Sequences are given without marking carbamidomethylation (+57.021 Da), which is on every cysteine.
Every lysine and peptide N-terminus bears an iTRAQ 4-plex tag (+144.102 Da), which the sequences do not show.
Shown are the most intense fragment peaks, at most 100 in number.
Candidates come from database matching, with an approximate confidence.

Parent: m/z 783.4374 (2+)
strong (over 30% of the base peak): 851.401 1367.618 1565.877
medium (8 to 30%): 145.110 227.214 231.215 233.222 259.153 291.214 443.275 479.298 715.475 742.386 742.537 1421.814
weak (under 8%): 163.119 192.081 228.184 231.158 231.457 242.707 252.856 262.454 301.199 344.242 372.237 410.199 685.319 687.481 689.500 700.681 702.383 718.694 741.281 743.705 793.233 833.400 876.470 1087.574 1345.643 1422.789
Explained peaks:
  291.214 y1 +K
  479.298 y3 +TS
  851.401 y6 +PCD
  259.153 b1 +N
  372.237 b2 +I
  443.275 b3 +A
  715.475 b4 +K
  1087.574 b7 +PCD
  833.400 y6-H2O
  231.158 a1
  344.242 a2
  687.481 a4
  1565.877 prec
  145.110 tag ion
Peptide matches:
1. NIAKPCDTSK [0.99]
Molecular formula: C58[13C]9H116N17[15N]3O20S
Mass error: -0.4 ppm
Matched intensity: 53%
Backbone bonds with an ion: 6 of 9
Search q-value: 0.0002
Order taken from the database: P5-D7, T8-S9

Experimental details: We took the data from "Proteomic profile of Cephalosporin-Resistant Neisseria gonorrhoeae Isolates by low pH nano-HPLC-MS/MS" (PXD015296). Source species: Neisseria gonorrhoeae. For digestion, trypsin was used. For these measurements the instrument was Q Exactive.